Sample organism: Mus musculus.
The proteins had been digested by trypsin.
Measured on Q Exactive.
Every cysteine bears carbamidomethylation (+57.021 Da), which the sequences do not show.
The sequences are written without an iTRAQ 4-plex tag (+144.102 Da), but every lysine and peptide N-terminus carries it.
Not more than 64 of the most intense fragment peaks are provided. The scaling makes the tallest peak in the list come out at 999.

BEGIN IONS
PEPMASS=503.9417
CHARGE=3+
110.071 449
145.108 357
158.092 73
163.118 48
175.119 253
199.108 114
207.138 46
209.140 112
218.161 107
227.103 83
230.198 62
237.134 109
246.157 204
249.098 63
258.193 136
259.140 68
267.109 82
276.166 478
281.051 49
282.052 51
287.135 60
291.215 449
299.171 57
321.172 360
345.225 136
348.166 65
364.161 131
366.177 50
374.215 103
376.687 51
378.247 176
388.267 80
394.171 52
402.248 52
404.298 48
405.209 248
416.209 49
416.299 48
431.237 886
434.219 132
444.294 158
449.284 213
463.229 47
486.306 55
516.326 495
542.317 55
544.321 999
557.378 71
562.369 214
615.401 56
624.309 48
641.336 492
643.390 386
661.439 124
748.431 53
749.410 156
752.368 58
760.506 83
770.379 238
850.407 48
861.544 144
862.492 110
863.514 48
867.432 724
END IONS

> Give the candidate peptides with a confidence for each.
TQGLVPEHVETR, probability 99%

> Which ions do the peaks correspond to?
* 110.071 = imm H
* 145.108 = intact tag
* 158.092 = y1-NH3
* 175.119 = y1
* 199.108 = PE-CO internal
* 209.140 = HV-CO internal
* 218.161 = a1
* 227.103 = PE internal
* 237.134 = HV internal
* 246.157 = b1
* 249.098 = EH-H2O internal
* 259.140 = y2-NH3
* 267.109 = EH internal
* 276.166 = y2
* 299.171 = QGL internal
* 321.172 = y5²⁺
* 348.166 = EHV-H2O internal
* 364.161 = PEH internal
* 366.177 = EHV internal
* 374.215 = b2
* 376.687 = y6-H2O²⁺
* 405.209 = y3
* 431.237 = b3
* 434.219 = y7²⁺
* 463.229 = VPEH internal
* 516.326 = a4
* 544.321 = b4
* 624.309 = y5-NH3
* 641.336 = y5
* 643.390 = b5
* 752.368 = y6-H2O
* 770.379 = y6
* 850.407 = y7-NH3
* 867.432 = y7

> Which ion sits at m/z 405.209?
Ion: y3. m/z: 405.209. Corresponds to the last 3 residues (ETR), charge 1+.

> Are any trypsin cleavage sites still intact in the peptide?
No missed cleavages.